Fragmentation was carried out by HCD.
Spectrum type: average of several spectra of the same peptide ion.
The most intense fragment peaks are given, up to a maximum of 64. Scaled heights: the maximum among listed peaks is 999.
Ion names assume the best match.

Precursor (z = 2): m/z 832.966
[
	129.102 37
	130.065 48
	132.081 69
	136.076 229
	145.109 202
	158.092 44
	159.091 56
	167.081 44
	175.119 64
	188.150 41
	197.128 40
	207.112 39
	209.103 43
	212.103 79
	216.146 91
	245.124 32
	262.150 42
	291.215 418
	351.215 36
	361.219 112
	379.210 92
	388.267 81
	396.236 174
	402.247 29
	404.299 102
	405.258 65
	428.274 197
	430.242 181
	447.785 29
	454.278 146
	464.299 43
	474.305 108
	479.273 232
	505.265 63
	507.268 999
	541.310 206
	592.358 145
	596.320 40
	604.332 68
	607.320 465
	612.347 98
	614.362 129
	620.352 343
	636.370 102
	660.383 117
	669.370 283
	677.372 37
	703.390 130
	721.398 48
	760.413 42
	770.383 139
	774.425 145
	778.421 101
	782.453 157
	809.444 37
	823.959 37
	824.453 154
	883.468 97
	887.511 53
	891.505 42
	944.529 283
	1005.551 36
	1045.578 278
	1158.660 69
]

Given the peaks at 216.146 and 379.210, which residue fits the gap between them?
The match is tyrosine (Y): gap 163.064, residue mass 163.063.

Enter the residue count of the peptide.
13 residues.

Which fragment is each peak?
m/z 175.119: y1 +R
m/z 262.150: y2 +S
m/z 361.219: y3 +V
m/z 474.305: y4 +I
m/z 660.383: y5 +W
m/z 774.425: y6 +N
m/z 887.511: y7 +L
m/z 944.529: y8 +G
m/z 1045.578: y9 +T
m/z 1158.660: y10 +L
m/z 216.146: b1 +[iTRAQ4plex]-A
m/z 379.210: b2 +Y
m/z 507.268: b3 +Q
m/z 620.352: b4 +L
m/z 721.398: b5 +T
m/z 778.421: b6 +G
m/z 891.505: b7 +L
m/z 1005.551: b8 +N
m/z 158.092: y1-NH3
m/z 245.124: y2-NH3
m/z 703.390: b5-H2O
m/z 760.413: b6-H2O
m/z 188.150: a1
m/z 351.215: a2
m/z 479.273: a3
m/z 592.358: a4
m/z 823.959: precursor-H2O++
m/z 824.453: precursor-NH3++
m/z 136.076: immonium Y
m/z 159.091: immonium W
m/z 145.109: cleaved tag

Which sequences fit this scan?
[iTRAQ4plex]-AYQLTGLNWIVSR (prob. 0.99)

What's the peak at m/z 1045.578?
Assignment for m/z 1045.578: y9, i.e. the last 9 residues (TGLNWIVSR), charge 1+.

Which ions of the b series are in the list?
b1, b2, b3, b4, b5, b6, b7 and b8.